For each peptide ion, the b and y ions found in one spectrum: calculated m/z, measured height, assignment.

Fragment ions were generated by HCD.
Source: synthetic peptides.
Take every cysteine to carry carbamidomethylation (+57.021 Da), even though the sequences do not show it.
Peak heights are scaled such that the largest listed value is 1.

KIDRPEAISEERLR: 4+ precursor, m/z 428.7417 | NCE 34
> 175.119|0.08 y1
> 222.656|0.06 y3^2
> 287.177|0.31 y4^2
> 288.203|0.03 y2
> 395.214|0.04 y6^2
> 400.551|0.02 y10^3
> 451.756|0.03 y7^2
> 452.585|0.24 y11^3
> 487.275|0.07 y8^2
> 490.927|0.34 y12^3
> 528.622|1.00 y13^3
> 551.796|0.02 y9^2
> 600.323|0.12 y10^2

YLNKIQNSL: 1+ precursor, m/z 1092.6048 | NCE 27
> 277.155|0.09 b2
> 391.198|0.20 b3
> 461.235|0.04 y4
> 519.293|0.42 b4
> 632.377|1.00 b5
> 702.414|0.15 y6
> 760.435|0.50 b6
> 816.457|0.23 y7
> 874.478|0.28 b7
> 961.510|0.22 b8

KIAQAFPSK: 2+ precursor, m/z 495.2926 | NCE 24
> 331.198|0.75 y3
> 659.388|0.25 b6
> 748.399|1.00 y7
> 861.483|0.50 y8

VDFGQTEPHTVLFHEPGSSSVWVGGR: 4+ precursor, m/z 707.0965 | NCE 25
> 215.103|0.64 b2
> 287.658|0.10 y5^2
> 289.162|0.21 y3
> 362.171|0.08 b3
> 388.230|0.21 y4
> 544.778|0.36 y11^2
> 547.251|0.03 b5
> 574.310|0.33 y5
> 609.299|0.03 y12^2
> 651.331|0.03 y18^3
> 673.378|0.05 y6
> 677.829|0.05 y13^2
> 683.682|0.18 y19^3
> 689.325|0.10 b19^3
> 726.696|0.03 y20^3
> 751.363|0.03 y14^2
> 760.378|0.23 y21^3
> 803.065|0.10 y22^3
> 807.905|0.03 y15^2
> 822.072|0.62 y23^3
> 865.415|0.13 b24^3
> 869.415|0.08 b15^2
> 871.094|1.00 y24^3
> 907.963|0.05 y17^2
> 909.437|0.56 y25^3
> 1025.019|0.21 y19^2
> 1077.000|0.03 b20^2
> 1088.548|0.33 y11
> 1089.540|0.21 y20^2
> 1126.535|0.05 b21^2
> 1140.064|0.05 y21^2
> 1217.591|0.03 y12
> 1219.574|0.03 b22^2

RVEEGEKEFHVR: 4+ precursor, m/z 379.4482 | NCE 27
> 175.119|0.21 y1
> 193.113|0.02 b3^2
> 206.127|0.27 y3^2
> 256.177|0.55 b2
> 257.635|0.02 b4^2
> 272.489|0.03 y6^3
> 274.187|0.62 y2
> 279.661|0.36 y4^2
> 286.145|0.01 b5^2
> 315.503|0.01 y7^3
> 334.510|0.57 y8^3
> 344.182|0.04 y5^2
> 377.524|0.09 y9^3
> 385.219|1.00 b3
> 408.230|0.40 y6^2
> 411.246|0.36 y3
> 414.535|0.10 b10^3
> 472.751|0.07 y7^2
> 479.235|0.24 b8^2
> 501.262|0.47 y8^2
> 514.262|0.34 b4
> 552.770|0.11 b9^2
> 558.315|0.32 y4
> 565.783|0.13 y9^2
> 571.283|0.20 b5
> 621.299|0.07 b10^2
> 630.304|0.03 y10^2
> 687.357|0.35 y5
> 700.326|0.16 b6
> 815.452|0.07 y6
> 828.421|0.03 b7

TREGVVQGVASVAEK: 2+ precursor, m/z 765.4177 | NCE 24
> 147.113|0.74 y1
> 258.156|0.11 b2
> 276.155|0.48 y2
> 347.193|1.00 y3
> 387.199|0.16 b3
> 446.261|0.20 y4
> 463.756|0.09 b9^2
> 533.293|0.25 y5
> 542.791|0.26 b11^2
> 543.289|0.21 b5
> 604.330|0.39 y6
> 627.844|0.22 b13^2
> 636.843|0.15 y13^2
> 642.357|0.28 b6
> 692.365|0.21 b14^2
> 760.420|0.17 y8
> 770.416|0.30 b7
> 827.437|0.15 b8
> 888.479|0.14 y9
> 926.505|0.40 b9
> 987.547|0.22 y10
> 997.543|0.43 b10
> 1084.575|0.34 b11
> 1183.643|0.90 b12
> 1254.680|0.78 b13
> 1272.679|0.12 y13
> 1383.723|0.93 b14

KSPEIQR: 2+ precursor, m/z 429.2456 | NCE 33
> 175.119|0.40 y1
> 216.134|0.08 b2
> 303.178|0.06 y2
> 321.682|0.29 y5^2
> 416.262|0.22 y3
> 545.304|0.20 y4
> 642.357|1.00 y5
> 729.389|0.57 y6

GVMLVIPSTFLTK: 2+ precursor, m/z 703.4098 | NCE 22
> 157.097|0.03 b2
> 288.138|0.28 b3
> 401.222|0.34 b4
> 500.290|0.51 b5
> 559.845|0.02 y10^2
> 613.374|0.33 b6
> 625.365|0.08 y11^2
> 696.393|0.02 y6
> 793.445|1.00 y7
> 906.529|0.81 y8
> 1005.598|0.52 y9
> 1118.682|0.16 y10
> 1249.722|0.03 y11

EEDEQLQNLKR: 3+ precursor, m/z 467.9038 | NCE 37
> 175.119|0.78 y1
> 208.653|0.02 y3^2
> 259.092|0.04 b2
> 265.674|0.08 y4^2
> 303.214|0.38 y2
> 329.703|0.13 y5^2
> 386.245|0.23 y6^2
> 416.298|0.34 y3
> 450.275|0.02 y7^2
> 514.796|0.02 y8^2
> 530.341|0.98 y4
> 572.309|0.02 y9^2
> 658.399|1.00 y5
> 771.484|0.64 y6
> 899.542|0.17 y7

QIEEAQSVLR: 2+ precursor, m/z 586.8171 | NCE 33
> 175.119|0.32 y1
> 242.150|0.12 b2
> 288.203|0.18 y2
> 301.685|0.01 y5^2
> 371.193|0.03 b3
> 387.271|0.10 y3
> 474.303|0.38 y4
> 500.235|0.02 b4
> 602.362|0.43 y5
> 673.399|0.63 y6
> 802.442|0.46 y7
> 931.484|1.00 y8
> 1044.568|0.07 y9

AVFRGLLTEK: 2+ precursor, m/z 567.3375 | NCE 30
> 147.113|0.75 y1
> 171.113|0.11 b2
> 276.155|0.29 y2
> 322.698|0.01 b6^2
> 377.203|0.33 y3
> 429.763|0.05 b8^2
> 474.282|0.12 b4
> 482.285|0.16 y8^2
> 490.287|0.10 y4
> 494.285|0.01 b9^2
> 531.304|0.02 b5
> 531.819|0.07 y9^2
> 644.388|0.23 b6
> 660.393|0.10 y6
> 757.472|0.56 b7
> 816.494|0.03 y7
> 858.520|0.58 b8
> 963.562|0.18 y8
> 987.562|1.00 b9

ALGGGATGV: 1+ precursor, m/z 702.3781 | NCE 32
> 118.086|0.07 y1
> 175.108|0.25 y2
> 185.128|0.26 b2
> 242.150|0.13 b3
> 276.155|1.00 y3
> 299.171|0.13 b4
> 347.193|0.15 y4
> 356.193|0.57 b5
> 404.214|0.10 y5
> 427.230|0.74 b6
> 461.235|0.10 y6
> 518.257|0.34 y7
> 528.278|0.34 b7
> 585.299|0.21 b8
> 631.341|0.08 y8

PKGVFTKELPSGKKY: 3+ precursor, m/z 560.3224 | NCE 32
> 182.081|0.37 y1
> 226.155|0.40 b2
> 265.160|0.01 b5^2
> 283.176|0.06 b3
> 310.176|0.32 y2
> 340.192|0.46 y6^2
> 379.732|0.07 b7^2
> 382.245|0.11 b4
> 396.734|0.08 y7^2
> 438.271|0.06 y3
> 444.253|0.25 b8^2
> 461.256|0.03 y8^2
> 495.293|0.06 y4
> 500.795|0.42 b9^2
> 525.303|0.05 y9^2
> 529.313|0.08 b5
> 549.321|0.06 b10^2
> 575.827|0.05 y10^2
> 582.325|0.12 y5
> 592.837|0.01 b11^2
> 621.348|0.02 b12^2
> 630.361|0.12 b6
> 649.361|0.16 y11^2
> 679.377|1.00 y6
> 685.396|0.08 b13^2
> 698.895|0.04 y12^2
> 727.406|0.59 y13^2
> 749.443|0.05 b14^2
> 758.456|0.12 b7
> 791.454|0.24 y14^2
> 792.461|0.22 y7
> 887.499|0.08 b8
> 921.504|0.13 y8
> 1000.583|0.08 b9
> 1049.599|0.04 y9
> 1150.647|0.02 y10